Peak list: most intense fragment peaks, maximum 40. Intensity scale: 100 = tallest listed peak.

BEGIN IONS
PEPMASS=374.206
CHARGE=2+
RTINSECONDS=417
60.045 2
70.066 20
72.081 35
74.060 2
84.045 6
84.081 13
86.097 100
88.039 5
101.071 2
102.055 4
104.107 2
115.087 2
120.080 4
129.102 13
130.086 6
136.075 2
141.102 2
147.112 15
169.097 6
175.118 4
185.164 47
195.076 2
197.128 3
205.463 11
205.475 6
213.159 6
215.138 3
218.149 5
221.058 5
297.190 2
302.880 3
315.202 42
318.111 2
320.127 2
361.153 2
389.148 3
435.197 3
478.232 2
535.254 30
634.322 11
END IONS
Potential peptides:
- LVGM[Dioxidation]PAK | 90%
Mods: dioxidation on M4
Elemental formula: C32H58N8O10S
Calculated monoisotopic mass: 746.3997 Da
Backbone bonds with an ion: 6 of 6
Protein's organism: Mus musculus
Order taken from the database: none
Assignments: 70.066 imm. P, 72.081 imm. V, 84.081 imm. K-NH3, 86.097 imm. L/I, 129.102 y1-H2O, 130.086 y1-NH3, 141.102 int(PA-CO), 147.112 y1, 169.097 int(PA), 185.164 a2, 213.159 b2, 218.149 y2, 221.058 int(GM[Dioxidation]), 297.190 y3-H2O, 315.202 y3, 318.111 int(GM[Dioxidation]P), 320.127 int(VGM[Dioxidation]), 389.148 int(GM[Dioxidation]PA), 478.232 y4, 535.254 y5, 634.322 y6

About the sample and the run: The sample material stems from Mus musculus. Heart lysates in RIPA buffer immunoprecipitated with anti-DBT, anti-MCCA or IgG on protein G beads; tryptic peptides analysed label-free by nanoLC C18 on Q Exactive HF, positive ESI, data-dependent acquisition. Enzyme used for proteolysis: trypsin. Ions fragmented via HCD.